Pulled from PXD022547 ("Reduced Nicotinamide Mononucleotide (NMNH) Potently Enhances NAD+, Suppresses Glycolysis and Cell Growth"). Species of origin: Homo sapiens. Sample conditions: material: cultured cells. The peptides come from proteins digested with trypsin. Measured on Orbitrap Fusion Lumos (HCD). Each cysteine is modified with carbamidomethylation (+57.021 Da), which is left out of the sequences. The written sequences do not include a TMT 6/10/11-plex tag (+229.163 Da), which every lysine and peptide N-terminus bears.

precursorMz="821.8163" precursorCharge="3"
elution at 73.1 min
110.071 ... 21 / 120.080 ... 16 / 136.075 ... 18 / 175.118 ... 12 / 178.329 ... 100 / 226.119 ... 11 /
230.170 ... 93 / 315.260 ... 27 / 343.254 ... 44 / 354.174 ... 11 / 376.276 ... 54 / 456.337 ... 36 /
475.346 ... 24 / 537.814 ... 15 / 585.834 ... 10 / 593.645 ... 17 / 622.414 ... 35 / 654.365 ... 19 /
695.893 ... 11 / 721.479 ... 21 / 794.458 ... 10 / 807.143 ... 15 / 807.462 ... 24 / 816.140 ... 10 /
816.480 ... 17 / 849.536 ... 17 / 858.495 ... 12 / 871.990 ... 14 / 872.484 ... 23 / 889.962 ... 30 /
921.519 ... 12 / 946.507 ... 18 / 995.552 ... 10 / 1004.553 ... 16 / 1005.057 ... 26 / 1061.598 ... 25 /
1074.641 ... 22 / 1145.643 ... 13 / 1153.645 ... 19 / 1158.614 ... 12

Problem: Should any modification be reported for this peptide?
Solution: No modification to report.

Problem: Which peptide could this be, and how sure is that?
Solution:
1. ILPSYRDTITPQQVFVK 0.99

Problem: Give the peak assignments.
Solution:
* 230.170 = whole tag
* 376.276 = y1
* 343.254 = b1
* 456.337 = b2
* 622.414 = y3
* 315.260 = a1
* 1005.057 = y15^2+i
* 475.346 = y2
* 872.484 = b13^2+i
* 1074.641 = y7
* 721.479 = y4
* 136.075 = imm Y
* 849.536 = y5
* 816.480 = parent-17^3+i
* 1004.553 = y15^2
* 120.080 = imm F
* 537.814 = b7^2
* 871.990 = b13^2
* 921.519 = b14^2
* 1158.614 = b8-17
* 226.119 = internal PQ
* 816.140 = parent-17^3
* 995.552 = y15-18^2

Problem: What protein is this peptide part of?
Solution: Protein PALS2 (PALS2, Q9NZW5), residues 205 to 221.

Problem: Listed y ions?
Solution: y1, y2, y3, y4, y5, y7 and y15.

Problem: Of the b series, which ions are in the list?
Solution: b1, b2, b7, b13 and b14.